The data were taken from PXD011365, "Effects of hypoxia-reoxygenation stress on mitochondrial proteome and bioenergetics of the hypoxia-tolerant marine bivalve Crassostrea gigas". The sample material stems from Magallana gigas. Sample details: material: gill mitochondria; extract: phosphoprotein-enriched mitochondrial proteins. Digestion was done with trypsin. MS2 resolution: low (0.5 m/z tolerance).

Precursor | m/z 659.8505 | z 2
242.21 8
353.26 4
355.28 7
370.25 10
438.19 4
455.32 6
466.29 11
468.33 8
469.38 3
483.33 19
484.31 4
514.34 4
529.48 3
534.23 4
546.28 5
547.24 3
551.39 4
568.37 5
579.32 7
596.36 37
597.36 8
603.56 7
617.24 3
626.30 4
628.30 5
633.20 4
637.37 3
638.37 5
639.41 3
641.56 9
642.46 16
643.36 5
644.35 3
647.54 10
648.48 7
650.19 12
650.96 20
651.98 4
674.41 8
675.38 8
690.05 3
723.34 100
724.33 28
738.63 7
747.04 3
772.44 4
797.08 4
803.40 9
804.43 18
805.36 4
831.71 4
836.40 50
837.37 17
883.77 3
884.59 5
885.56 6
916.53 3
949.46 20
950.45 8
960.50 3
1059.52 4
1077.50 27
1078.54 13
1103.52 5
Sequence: IQGAILPYC[Carbamidomethyl]QR (firm, 99%)
Mods: carbamidomethylation on C9 | Elemental formula: C58H95N17O16S | Monoisotopic mass: 1317.6863 Da | Matched intensity: 64% | Order taken from the database: I1-Q2, G3-A4, Y8-R11
What each peak is:
626.30	y4
723.34	y5
836.40	y6
949.46	y7
1077.50	y9
242.21	b2
370.25	b4
483.33	b5
596.36	b6
1059.52	y9-H2O
353.26	b4-NH3
466.29	b5-NH3
579.32	b6-NH3
675.38	b7-H2O
455.32	a5
568.37	a6
650.96	p-H2O++
484.31	b5 13C
597.36	b6 13C
724.33	y5 13C
837.37	y6 13C
950.45	y7 13C
1078.54	y9 13C